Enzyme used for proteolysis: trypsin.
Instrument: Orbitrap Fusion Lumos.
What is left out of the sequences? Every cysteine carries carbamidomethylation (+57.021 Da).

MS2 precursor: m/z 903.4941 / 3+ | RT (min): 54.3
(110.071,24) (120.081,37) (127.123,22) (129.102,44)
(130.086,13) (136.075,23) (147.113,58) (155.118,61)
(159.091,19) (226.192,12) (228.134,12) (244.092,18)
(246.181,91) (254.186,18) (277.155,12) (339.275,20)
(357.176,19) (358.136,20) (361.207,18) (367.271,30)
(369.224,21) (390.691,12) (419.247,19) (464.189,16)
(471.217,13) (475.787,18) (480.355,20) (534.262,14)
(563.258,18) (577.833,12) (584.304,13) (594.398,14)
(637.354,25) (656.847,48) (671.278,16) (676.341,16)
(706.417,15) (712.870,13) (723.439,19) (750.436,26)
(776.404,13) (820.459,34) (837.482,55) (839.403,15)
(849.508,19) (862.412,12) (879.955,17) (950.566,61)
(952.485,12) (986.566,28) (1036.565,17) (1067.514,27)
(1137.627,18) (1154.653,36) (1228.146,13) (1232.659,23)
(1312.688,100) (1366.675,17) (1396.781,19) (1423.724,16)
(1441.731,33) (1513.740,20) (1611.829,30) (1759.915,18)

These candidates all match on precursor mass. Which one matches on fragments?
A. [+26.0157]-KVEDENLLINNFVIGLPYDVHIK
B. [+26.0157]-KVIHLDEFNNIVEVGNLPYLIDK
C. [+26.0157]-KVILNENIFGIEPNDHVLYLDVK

Option C: [+26.0157]-KVILNENIFGIEPNDHVLYLDVK. Matched b and y fragment ions: 6 for A, 5 for B and 27 for C.

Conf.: 90%
Annotation:
ion	m/z
imm(H)	110.071
imm(F)	120.081
a1	127.123
y1-H2O	129.102
y1-NH3	130.086
imm(Y)	136.075
y1	147.113
b1	155.118
a2	226.192
int(LN)	228.134
int(NE)	244.092
y2	246.181
b2	254.186
int(LY)	277.155
a3	339.275
int(LNE)	357.176
int(NEN)	358.136
y3	361.207
b3	367.271
b7^2+	419.247
int(PNDH)	464.189
int(LNEN)	471.217
b8^2+	475.787
b4	480.355
int(PNDHV)	563.258
b10^2+	577.833
b5	594.398
y5	637.354
y11^2+	656.847
int(PNDHVL)	676.341
b6-NH3	706.417
b6	723.439
y6	750.436
b7-NH3	820.459
b7	837.482
y7	849.508
y15^2+	879.955
b8	950.566
y8	986.566
b18^2+	1036.565
b10-NH3	1137.627
b10	1154.653
y21^2+	1228.146
y11	1312.688
b12	1396.781
y12-H2O	1423.724
y12	1441.731
y14	1611.829